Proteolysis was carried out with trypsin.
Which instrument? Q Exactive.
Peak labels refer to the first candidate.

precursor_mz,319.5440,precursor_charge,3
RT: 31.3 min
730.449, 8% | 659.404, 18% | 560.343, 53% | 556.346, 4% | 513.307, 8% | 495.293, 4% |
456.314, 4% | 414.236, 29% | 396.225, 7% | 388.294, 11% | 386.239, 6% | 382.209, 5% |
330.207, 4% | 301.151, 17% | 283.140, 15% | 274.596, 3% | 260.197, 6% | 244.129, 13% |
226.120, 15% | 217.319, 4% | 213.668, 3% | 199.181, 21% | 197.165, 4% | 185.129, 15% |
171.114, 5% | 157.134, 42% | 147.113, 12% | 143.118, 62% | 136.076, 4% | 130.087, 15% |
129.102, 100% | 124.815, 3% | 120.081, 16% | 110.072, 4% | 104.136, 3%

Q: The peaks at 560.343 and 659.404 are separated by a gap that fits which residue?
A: Here the gap is 99.061, a match for valine (V) with its residue mass of 99.068.

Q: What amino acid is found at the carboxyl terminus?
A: That is lysine (K).

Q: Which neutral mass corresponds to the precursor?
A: The value is 955.610 Da, the product of (m/z − 1.00728) and 3.

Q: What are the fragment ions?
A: y_1-H2O at 129.10 | y_5 at 560.34 | internal GDKI at 414.24 | a_2 at 199.18 | y_6 at 659.40 | internal GDK at 301.15 | y_1-NH3 at 130.09 | y_1 at 147.11 | y_3 at 388.29 | y_7 at 730.45 | y_2 at 260.20 | y_6^2 at 330.21

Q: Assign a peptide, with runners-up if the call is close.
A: ILAVGDKIK
P(correct): 99%
Also possible: nothing close

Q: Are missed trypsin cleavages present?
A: Missed after K7; count 1.